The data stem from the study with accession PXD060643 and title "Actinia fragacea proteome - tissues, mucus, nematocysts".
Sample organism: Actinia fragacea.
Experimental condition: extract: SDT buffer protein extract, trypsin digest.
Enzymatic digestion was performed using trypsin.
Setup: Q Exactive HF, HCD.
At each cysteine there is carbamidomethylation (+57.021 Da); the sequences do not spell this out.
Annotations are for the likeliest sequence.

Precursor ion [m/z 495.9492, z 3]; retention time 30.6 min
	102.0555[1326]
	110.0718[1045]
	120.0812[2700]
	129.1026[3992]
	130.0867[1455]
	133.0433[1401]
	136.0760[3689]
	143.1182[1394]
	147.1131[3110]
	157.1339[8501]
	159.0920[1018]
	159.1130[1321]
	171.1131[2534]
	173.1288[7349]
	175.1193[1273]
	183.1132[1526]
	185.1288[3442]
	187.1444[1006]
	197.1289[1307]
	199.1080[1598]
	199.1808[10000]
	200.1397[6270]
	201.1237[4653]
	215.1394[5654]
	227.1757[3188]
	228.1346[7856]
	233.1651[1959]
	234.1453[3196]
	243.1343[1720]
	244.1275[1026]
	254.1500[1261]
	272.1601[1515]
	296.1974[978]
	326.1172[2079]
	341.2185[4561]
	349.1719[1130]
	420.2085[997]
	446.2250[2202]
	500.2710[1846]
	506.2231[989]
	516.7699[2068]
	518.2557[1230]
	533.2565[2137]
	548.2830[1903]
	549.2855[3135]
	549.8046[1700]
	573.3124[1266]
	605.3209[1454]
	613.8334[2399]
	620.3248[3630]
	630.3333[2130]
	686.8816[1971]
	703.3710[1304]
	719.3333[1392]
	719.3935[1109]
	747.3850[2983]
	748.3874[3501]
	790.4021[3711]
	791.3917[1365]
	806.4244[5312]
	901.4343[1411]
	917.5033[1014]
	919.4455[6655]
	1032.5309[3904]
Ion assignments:
- y1, 147.1131
- y5, 518.2557
- y7, 703.3710
- y8, 790.4021
- y9, 919.4455
- y10, 1032.5309
- y10^2, 516.7699
- y11^2, 573.3124
- y12^2, 630.3333
- y13^2, 686.8816
- b2, 227.1757
- b3, 341.2185
- y1-H2O, 129.1026
- y1-NH3, 130.0867
- y2-H2O, 200.1397
- y2-NH3, 201.1237
- y9-H2O, 901.4343
- a2, 199.1808
- E immonium, 102.0555
Likeliest peptide: ILNLIESGKNEGAK
How sure: 0.99
Modifications: none
Monoisotopic mass: 1484.8199 Da
Precursor mass error: +4.0 ppm
Measured neutral mass: 1484.826 Da